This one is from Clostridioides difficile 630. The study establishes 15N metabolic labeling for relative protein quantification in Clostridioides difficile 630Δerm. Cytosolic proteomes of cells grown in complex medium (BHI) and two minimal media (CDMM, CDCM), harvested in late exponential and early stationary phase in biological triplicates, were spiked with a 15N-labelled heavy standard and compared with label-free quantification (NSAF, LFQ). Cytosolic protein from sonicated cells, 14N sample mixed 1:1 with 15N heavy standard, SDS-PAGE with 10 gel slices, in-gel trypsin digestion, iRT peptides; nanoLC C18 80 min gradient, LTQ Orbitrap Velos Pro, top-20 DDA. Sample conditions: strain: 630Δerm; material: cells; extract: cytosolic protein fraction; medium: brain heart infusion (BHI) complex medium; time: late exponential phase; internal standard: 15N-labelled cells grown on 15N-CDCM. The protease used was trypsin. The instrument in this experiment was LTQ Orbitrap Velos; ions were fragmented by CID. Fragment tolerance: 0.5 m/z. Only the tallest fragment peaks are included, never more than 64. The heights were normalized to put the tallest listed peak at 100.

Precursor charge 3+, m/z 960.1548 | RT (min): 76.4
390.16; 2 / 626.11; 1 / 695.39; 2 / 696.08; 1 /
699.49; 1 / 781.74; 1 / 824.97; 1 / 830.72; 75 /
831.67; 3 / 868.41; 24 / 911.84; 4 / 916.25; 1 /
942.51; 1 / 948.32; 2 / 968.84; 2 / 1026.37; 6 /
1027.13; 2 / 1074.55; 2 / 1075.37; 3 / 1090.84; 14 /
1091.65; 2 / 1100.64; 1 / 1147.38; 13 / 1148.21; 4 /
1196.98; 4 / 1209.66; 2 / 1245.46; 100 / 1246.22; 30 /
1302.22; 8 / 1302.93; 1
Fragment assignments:
390.16 b(3)
830.72 y(22)³⁺
868.41 y(23)³⁺
911.84 y(16)²⁺
968.84 y(17)²⁺
1026.37 y(18)²⁺
1090.84 y(19)²⁺
1147.38 y(20)²⁺
1196.98 y(21)²⁺
1245.46 y(22)²⁺
First choice: FEIPVIEDNPYGDLRFEGETLPSLK - probable
Formula: C132H200N30O42
Intensity explained: 77%
Bonds covered: 8 of 24
Protein's organism: Clostridioides difficile
Measured neutral mass: 2877.443 Da